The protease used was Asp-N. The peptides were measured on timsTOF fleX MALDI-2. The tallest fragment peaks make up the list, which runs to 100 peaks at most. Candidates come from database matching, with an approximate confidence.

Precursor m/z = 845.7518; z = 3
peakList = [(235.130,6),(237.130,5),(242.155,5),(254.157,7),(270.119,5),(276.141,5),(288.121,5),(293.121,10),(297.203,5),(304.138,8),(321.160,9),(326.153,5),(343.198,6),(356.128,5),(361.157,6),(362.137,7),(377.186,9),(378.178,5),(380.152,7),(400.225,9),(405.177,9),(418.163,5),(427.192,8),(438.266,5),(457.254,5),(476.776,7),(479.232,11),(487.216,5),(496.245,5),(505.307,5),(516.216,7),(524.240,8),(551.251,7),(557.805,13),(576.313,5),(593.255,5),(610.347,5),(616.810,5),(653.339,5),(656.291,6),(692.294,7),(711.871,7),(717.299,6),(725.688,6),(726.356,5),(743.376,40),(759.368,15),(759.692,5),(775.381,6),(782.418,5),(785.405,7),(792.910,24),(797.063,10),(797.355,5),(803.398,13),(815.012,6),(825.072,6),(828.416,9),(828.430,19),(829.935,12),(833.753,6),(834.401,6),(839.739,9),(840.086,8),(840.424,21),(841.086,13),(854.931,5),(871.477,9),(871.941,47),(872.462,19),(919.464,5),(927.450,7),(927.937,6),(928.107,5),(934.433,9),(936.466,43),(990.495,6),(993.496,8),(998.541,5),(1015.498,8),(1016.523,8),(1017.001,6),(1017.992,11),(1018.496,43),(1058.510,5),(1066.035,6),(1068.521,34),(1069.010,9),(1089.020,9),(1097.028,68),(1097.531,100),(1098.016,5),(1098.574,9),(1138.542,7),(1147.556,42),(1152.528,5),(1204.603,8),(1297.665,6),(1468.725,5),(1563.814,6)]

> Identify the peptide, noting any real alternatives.
GALTGTYESAVGNAESRYVLTGRY
Confidence: high

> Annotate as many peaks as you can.
mz,ion
288.121,int(ESA)
321.160,y2-NH3
343.198,b4
378.178,y3-NH3
400.225,b5
479.232,y4-NH3
496.245,y4
557.805,y9++
743.376,y13++
792.910,y14++
828.430,y15++
839.739,precursor-H2O+++
840.086,precursor-NH3+++
840.424,precursor-NH3+++ isotope
871.477,y7
871.941,y16++
927.450,y17-H2O++
936.466,y17++
1017.992,y18++
1068.521,y19++
1097.028,y20++
1097.531,y20++ isotope
1138.542,y21-H2O++
1147.556,y21++
1297.665,y11-NH3
1468.725,y13-NH3